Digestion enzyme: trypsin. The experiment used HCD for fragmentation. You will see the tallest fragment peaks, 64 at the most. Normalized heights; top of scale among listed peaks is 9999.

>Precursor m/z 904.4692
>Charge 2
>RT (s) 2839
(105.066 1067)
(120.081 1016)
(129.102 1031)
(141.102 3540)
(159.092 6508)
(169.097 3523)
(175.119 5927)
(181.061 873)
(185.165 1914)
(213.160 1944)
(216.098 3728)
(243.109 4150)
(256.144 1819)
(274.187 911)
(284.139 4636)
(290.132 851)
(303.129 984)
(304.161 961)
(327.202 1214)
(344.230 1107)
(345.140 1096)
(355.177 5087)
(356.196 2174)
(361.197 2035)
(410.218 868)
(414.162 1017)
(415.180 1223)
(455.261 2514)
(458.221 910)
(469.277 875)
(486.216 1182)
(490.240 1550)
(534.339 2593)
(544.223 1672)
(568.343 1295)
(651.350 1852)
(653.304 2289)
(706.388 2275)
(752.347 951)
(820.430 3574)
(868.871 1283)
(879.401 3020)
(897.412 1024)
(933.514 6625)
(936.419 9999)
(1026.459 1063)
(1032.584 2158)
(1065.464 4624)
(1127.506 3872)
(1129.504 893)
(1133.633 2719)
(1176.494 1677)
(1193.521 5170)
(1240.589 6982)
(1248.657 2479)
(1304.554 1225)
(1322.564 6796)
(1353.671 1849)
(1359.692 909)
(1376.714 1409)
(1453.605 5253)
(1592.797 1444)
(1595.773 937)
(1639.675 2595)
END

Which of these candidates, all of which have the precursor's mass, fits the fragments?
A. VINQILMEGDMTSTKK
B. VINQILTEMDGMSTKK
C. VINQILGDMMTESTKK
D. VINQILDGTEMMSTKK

Answer B: VINQILTEMDGMSTKK.

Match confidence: 0.99
Explained peaks: 651.350 -> y_6; 897.412 -> y_8; 1026.459 -> y_9; 1127.506 -> y_10; 1240.589 -> y_11; 1353.671 -> y_12; 1595.773 -> y_14; 213.160 -> b_2; 327.202 -> b_3; 455.261 -> b_4; 568.343 -> b_5; 129.102 -> y_1-H2O; 879.401 -> y_8-H2O; 185.165 -> a_2